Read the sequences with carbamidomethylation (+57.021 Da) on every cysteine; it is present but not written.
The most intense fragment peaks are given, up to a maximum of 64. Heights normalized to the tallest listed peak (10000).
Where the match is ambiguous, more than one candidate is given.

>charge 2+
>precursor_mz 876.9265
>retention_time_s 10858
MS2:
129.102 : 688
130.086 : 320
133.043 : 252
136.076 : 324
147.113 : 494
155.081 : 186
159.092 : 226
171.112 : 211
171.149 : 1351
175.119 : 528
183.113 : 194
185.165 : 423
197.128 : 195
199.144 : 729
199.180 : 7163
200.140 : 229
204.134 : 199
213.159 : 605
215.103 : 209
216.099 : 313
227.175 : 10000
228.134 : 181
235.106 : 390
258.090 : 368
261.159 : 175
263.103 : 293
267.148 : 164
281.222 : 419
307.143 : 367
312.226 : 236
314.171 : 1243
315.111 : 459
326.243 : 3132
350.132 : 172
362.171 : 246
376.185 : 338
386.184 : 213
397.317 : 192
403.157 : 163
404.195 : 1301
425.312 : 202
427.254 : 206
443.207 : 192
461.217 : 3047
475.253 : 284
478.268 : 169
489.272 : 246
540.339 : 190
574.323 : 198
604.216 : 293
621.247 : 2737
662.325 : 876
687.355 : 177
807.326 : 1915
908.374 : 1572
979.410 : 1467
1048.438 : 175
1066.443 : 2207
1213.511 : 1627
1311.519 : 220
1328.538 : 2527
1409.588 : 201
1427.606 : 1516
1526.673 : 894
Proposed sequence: LIVVDFSATWCGPCK 0.99
PTMs: only the fixed ones; Calculated mass: 1751.8375 Da; Precursor error: +0.5 ppm; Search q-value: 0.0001; Residues the ladder does not order: none
Assignments: 129.102 -> y1-H2O | 130.086 -> y1-NH3 | 133.043 -> imm. C(cam) | 147.113 -> y1 | 155.081 -> GP internal | 159.092 -> imm. W | 171.149 -> VV-CO internal | 185.165 -> IV-CO internal | 199.144 -> VV internal | 199.180 -> a2 | 213.159 -> IV internal | 215.103 -> VD internal | 227.175 -> b2 | 235.106 -> FS internal | 258.090 -> PC internal | 263.103 -> DF internal | 307.143 -> y2 | 312.226 -> IVV internal | 314.171 -> VVD internal | 315.111 -> CGP internal | 326.243 -> b3 | 350.132 -> DFS internal | 362.171 -> VDF internal | 386.184 -> y3-H2O | 397.317 -> a4 | 404.195 -> y3 | 425.312 -> b4 | 427.254 -> IVVD internal | 443.207 -> y4-H2O | 461.217 -> y4 | 540.339 -> b5 | 604.216 -> y5-NH3 | 621.247 -> y5 | 807.326 -> y6 | 908.374 -> y7 | 979.410 -> y8 | 1048.438 -> y9-H2O | 1066.443 -> y9 | 1213.511 -> y10 | 1311.519 -> y11-NH3 | 1328.538 -> y11 | 1409.588 -> y12-H2O | 1427.606 -> y12 | 1526.673 -> y13

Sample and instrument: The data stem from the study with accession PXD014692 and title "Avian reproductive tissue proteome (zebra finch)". organism=Taeniopygia guttata. Gonads dounced in RIPA buffer, 150 µg protein run on NuPAGE gel, 4 molecular-weight fractions per sample, in-gel trypsin digestion, StageTip desalting; EASY-nLC 1200 C18 215-min gradient, Q Exactive HF Top20 DDA, MaxQuant LFQ. Experimental condition: run type: fraction series; extract: RIPA buffer protein extract, SDS-PAGE in-gel tryptic digest. Proteins were proteolysed with trypsin. Fragmentation by HCD.